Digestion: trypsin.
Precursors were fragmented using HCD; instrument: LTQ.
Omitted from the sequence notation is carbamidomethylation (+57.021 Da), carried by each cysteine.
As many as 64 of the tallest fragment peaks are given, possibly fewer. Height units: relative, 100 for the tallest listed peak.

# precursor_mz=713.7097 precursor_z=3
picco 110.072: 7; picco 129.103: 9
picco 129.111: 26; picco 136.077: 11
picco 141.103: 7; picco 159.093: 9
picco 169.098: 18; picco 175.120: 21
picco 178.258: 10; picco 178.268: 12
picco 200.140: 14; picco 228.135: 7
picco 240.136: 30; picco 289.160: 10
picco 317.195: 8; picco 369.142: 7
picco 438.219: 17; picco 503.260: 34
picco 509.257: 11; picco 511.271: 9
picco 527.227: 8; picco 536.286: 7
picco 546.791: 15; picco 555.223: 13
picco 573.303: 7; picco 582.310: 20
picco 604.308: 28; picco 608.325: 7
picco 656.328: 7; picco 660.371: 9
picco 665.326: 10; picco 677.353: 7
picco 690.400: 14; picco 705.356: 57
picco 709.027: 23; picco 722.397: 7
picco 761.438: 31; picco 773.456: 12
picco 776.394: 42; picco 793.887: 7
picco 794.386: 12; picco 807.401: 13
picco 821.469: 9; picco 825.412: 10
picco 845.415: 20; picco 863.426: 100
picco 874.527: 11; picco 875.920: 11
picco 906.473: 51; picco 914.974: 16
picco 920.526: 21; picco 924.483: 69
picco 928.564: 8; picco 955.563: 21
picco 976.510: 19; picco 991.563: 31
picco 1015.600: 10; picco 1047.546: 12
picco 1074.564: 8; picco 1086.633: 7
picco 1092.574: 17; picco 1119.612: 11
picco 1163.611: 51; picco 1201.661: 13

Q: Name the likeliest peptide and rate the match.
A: N(+0.98)GILHTSTVPAAISATTGEAAR (confident)

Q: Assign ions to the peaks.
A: H immonium 110.072 | int(PA-CO) 141.103 | int(PA) 169.098 | y1 175.120 | int(PAA) 240.136 | y3 317.195 | y5 503.260 | b10^2+ 511.271 | b5 536.286 | b11^2+ 546.791 | b12-H2O^2+ 573.303 | b12^2+ 582.310 | y6 604.308 | y13^2+ 608.325 | y7 705.356 | y8 776.394 | b8-H2O 807.401 | b8 825.412 | y9-H2O 845.415 | y9 863.426 | b9-H2O 906.473 | b9 924.483 | y10 976.510 | y11 1047.546 | b11-H2O 1074.564 | b11 1092.574 | b12 1163.611

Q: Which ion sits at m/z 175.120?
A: Ion: y1. m/z: 175.120. Corresponds to the last residue (R), charge 1+.

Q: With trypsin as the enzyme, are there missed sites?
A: There are none.

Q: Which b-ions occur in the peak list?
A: b5, b8, b9, b10, b11 and b12.